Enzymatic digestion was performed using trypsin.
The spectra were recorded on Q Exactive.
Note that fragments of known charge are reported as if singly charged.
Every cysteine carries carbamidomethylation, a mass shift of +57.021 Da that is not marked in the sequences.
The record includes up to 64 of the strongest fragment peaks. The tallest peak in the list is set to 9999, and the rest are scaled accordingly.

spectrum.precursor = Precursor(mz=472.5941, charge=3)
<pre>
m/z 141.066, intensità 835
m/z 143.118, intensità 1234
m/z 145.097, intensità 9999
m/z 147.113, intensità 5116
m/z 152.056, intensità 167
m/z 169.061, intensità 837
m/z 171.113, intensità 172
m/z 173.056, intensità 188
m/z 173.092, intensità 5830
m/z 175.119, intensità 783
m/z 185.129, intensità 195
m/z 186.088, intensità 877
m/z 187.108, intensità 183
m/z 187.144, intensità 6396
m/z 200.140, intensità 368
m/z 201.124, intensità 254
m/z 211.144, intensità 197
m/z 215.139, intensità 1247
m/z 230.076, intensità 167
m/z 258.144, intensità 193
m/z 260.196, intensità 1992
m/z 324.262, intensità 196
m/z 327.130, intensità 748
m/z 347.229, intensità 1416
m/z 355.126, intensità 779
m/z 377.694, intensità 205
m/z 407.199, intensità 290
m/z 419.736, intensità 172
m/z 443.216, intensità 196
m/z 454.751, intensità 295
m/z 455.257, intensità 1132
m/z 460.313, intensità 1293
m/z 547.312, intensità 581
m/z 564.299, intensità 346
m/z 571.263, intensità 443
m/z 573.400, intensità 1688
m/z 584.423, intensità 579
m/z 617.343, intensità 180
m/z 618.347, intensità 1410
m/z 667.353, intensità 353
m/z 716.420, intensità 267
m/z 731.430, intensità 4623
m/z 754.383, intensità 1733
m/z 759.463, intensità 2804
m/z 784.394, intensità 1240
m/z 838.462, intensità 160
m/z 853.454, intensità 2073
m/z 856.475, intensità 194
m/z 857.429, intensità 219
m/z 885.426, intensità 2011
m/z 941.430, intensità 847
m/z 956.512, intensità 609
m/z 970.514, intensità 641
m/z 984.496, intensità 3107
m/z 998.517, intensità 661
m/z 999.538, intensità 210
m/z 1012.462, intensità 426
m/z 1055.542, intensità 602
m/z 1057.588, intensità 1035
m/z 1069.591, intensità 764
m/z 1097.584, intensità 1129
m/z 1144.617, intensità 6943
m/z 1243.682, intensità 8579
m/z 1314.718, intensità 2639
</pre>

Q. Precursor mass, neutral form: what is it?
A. 1414.760 Da [(m/z − 1.00728) × 3].

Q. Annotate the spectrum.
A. a2 (145.10), y11 (1243.68), y10 (1144.62), b2 (173.09), y1 (147.11), y12 (1314.72), y2 (260.20), AV-CO internal (143.12), y9 (1057.59), y10-NH3++ (564.30), AVS internal (258.14), VS internal (187.11), AV internal (171.11)

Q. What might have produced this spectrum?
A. TAVSGIRPENMIK
Assignment confidence: 0.95

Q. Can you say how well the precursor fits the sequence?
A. Theoretical m/z = 472.5940, thus error = +0.2 ppm.